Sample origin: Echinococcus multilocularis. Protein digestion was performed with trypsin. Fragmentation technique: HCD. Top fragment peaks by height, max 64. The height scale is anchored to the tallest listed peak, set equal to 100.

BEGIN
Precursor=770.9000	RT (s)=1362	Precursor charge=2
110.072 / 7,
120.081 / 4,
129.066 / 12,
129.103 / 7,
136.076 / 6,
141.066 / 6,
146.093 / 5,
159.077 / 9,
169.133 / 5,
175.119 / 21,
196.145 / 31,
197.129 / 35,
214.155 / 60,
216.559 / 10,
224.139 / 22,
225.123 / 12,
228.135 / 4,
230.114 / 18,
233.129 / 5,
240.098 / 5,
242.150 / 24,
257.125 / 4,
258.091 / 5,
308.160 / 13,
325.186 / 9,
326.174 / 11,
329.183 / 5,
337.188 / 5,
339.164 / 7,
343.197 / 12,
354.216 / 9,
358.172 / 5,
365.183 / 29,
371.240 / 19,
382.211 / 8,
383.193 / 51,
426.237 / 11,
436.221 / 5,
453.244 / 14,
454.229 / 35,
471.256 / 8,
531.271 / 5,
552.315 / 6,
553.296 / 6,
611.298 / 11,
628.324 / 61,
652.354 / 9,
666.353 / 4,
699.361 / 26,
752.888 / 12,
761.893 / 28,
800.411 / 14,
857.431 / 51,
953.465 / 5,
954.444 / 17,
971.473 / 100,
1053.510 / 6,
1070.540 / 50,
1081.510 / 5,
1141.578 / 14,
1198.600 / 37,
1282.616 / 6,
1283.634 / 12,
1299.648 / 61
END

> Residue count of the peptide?
Residues: 15.

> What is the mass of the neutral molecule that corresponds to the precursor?
A neutral mass of 1539.785 Da follows from (m/z − 1.00728) × 2.

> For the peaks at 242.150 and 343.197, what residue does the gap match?
The gap comes to 101.047. The residue that fits is threonine (T), residue mass 101.048.

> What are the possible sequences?
QLTGAVNGTAPC[+57.0215]PVR
Estimated confidence: 0.99
Alternative assignments: none close

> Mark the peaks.
129.066: internal-GA, 141.066: internal-TG-H2O, 159.077: internal-TG, 169.133: internal-PV-CO, 175.119: y(1), 197.129: internal-PV, 214.155: a(2), 224.139: b(2)-H2O, 225.123: b(2)-NH3, 228.135: internal-GAV, 230.114: internal-TGA, 242.150: b(2), 258.091: internal-PC[+57.0215], 325.186: b(3)-H2O, 326.174: b(3)-NH3, 329.183: internal-TGAV, 343.197: b(3), 354.216: y(3)-NH3, 371.240: y(3), 382.211: b(4)-H2O, 383.193: b(4)-NH3, 453.244: b(5)-H2O, 454.229: b(5)-NH3, 471.256: b(5), 531.271: y(4), 552.315: b(6)-H2O, 553.296: b(6)-NH3, 611.298: y(5)-NH3, 628.324: y(5), 666.353: b(7)-H2O, 699.361: y(6), 761.893: p-H2O++, 800.411: y(7), 857.431: y(8), 953.465: y(9)-H2O, 954.444: y(9)-NH3, 971.473: y(9), 1053.510: y(10)-NH3, 1070.540: y(10), 1141.578: y(11), 1198.600: y(12), 1282.616: y(13)-NH3, 1299.648: y(13)

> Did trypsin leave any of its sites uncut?
No site was missed.

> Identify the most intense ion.
m/z 971.473 is labelled y(9), which refers to the last 9 residues (NGTAPCPVR), charge 1+.

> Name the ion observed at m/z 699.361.
It is y(6) at m/z 699.361: the last 6 residues (APCPVR), charge 1+.

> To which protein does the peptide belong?
Epimerase family protein sdr39u1 (EmuJ_000708500, A0A068Y435), residues 279 to 293.